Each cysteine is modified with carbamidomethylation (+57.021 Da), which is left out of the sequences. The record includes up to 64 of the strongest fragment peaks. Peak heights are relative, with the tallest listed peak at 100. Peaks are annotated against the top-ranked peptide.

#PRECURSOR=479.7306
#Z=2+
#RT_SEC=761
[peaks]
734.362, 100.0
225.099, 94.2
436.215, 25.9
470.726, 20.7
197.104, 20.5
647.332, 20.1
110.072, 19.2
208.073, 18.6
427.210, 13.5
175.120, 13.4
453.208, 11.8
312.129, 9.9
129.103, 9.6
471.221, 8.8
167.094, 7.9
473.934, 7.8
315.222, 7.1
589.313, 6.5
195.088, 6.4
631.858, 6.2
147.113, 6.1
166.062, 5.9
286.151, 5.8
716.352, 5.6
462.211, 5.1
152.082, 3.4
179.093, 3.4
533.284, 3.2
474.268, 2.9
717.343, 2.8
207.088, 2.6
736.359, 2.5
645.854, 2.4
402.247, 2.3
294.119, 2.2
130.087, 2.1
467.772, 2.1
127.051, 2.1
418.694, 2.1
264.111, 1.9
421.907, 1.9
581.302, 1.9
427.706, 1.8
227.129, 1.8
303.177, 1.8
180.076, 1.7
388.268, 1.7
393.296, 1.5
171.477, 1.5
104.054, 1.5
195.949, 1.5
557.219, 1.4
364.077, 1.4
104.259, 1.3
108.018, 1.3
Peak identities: y1 = 175.120, y2 = 303.177, y3 = 402.247, y4 = 533.284, y5 = 647.332, y6 = 734.362, y7 2+ = 436.215, b2 = 225.099, b3 = 312.129, b5 = 557.219, y2-NH3 = 286.151, y6-H2O = 716.352, y6-NH3 = 717.343, y7-H2O 2+ = 427.210, y7-NH3 2+ = 427.706, b2-H2O = 207.088, b3-H2O = 294.119, a2 = 197.104, precursor-H2O 2+ = 470.726, precursor-NH3 2+ = 471.221, immonium M = 104.054, immonium H = 110.072
Match: SHSNMVQR 0.99
PTMs: none | Theoretical neutral mass: 957.4450 Da | Precursor error: +1.7 ppm | Intensity explained: 73% | Protein: Inositol 1,4,5-trisphosphate-gated calcium channel ITPR2 (ITPR2, Q14571) | Position in protein: 1566-1573 | Protein's organism: Homo sapiens | Precursor neutral mass: 957.447 Da | Stretches of unproven order: none

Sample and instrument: The sample was sourced from Homo sapiens. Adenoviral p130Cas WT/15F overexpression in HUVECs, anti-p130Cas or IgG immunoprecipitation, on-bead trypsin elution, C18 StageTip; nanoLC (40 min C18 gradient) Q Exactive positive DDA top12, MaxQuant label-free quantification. Recorded for this sample: strain: HUVEC; material: endothelial cell lysate immunoprecipitate; treatment: VEGF; time: 30 min; extract: control IP (mouse IgG); method: nanoLC-MS/MS Q Exactive, label-free DDA. Enzyme: trypsin. Precursor fragmentation: HCD.